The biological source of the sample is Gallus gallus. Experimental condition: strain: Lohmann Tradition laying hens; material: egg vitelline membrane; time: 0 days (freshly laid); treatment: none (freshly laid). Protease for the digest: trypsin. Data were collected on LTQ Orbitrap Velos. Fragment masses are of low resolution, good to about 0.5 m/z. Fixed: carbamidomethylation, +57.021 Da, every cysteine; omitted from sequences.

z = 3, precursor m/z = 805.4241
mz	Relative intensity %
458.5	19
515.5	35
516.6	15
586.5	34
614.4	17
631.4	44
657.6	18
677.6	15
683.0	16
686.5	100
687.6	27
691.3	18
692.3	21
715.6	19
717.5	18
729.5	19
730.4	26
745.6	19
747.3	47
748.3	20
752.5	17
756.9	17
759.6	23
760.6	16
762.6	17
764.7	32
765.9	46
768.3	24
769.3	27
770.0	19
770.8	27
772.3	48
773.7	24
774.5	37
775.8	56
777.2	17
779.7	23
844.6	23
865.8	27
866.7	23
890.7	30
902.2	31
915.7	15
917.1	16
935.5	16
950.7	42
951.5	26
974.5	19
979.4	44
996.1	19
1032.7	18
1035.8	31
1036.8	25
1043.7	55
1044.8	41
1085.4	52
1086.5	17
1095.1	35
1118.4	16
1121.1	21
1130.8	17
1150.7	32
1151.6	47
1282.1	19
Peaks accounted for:
458.5 y(4)
515.5 y(5)
516.6 y(5) iso1
586.5 y(6)
614.4 b(11) 2+
657.6 a(6)
686.5 y(13) 2+
715.6 y(7)
729.5 b(13) 2+
777.2 b(14)-H2O 2+
779.7 y(14) 2+
844.6 y(8)
865.8 y(16) 2+
950.7 b(17) 2+
979.4 b(18) 2+
1035.8 b(19) 2+
1043.7 b(9)
1044.8 b(9) iso1
1085.4 b(20) 2+
ID: IIVVFLDGWPSDDLEEAGIVAR
Est. probability: 90%
Close rivals: nothing close
Mods: none
Formula: C111H172N26O34
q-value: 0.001